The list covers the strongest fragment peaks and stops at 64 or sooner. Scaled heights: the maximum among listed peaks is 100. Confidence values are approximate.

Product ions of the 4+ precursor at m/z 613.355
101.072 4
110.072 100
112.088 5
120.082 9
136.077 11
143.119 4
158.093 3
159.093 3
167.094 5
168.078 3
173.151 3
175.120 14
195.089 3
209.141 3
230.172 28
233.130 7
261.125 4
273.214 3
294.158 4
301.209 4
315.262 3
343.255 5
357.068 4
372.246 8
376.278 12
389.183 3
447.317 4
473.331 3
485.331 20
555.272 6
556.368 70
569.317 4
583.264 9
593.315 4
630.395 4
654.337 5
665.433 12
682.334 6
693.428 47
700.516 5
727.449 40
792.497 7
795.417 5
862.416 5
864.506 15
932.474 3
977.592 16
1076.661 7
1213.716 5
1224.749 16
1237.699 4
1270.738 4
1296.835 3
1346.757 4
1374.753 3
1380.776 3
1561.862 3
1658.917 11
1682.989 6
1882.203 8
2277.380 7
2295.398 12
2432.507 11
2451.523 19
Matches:
#1 (+229.16)-AALAHVPYQGHVLHPTIQLR [99%]
Chemical formula: C110[13C]4H181N32[15N]O27; Theoretical neutral mass: 2449.3909 Da; Backbone bonds with an ion: 15 of 19; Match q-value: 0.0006; Organism: Cupriavidus necator; Order not fixed by the main ion series: Y8-Q9, T16-L19
Ion assignments:
m/z 101.07: immonium Q
m/z 110.07: immonium H
m/z 112.09: immonium R-NH3
m/z 136.08: immonium Y
m/z 158.09: y1-NH3
m/z 167.09: internal-GH-CO
m/z 175.12: y1
m/z 195.09: internal-GH
m/z 230.17: cleaved tag
m/z 233.13: internal-PY-CO
m/z 261.13: internal-PY
m/z 273.21: a1
m/z 294.16: internal-GHV
m/z 301.21: b1
m/z 372.25: b2
m/z 389.18: internal-PYQ
m/z 485.33: b3
m/z 556.37: b4
m/z 583.26: internal-PYQGH
m/z 630.40: y5
m/z 665.43: a5
m/z 682.33: internal-PYQGHV
m/z 693.43: b5
m/z 727.45: y6
m/z 792.50: b6
m/z 864.51: y7
m/z 977.59: y8
m/z 1076.66: y9
m/z 1213.72: y10
m/z 1237.70: b10
m/z 1270.74: y11
m/z 1346.76: a11
m/z 1374.75: b11
m/z 1561.86: y13
m/z 1658.92: y14

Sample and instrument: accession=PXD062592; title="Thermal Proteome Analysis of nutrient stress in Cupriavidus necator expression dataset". The sample comes from Cupriavidus necator H16. Sample details: strain: H16; material: cells. Proteins were proteolysed with trypsin. The instrument in this experiment was Q Exactive. Peaks come from MaxQuant's processed lists, in which most multiply charged fragments are given as 1+.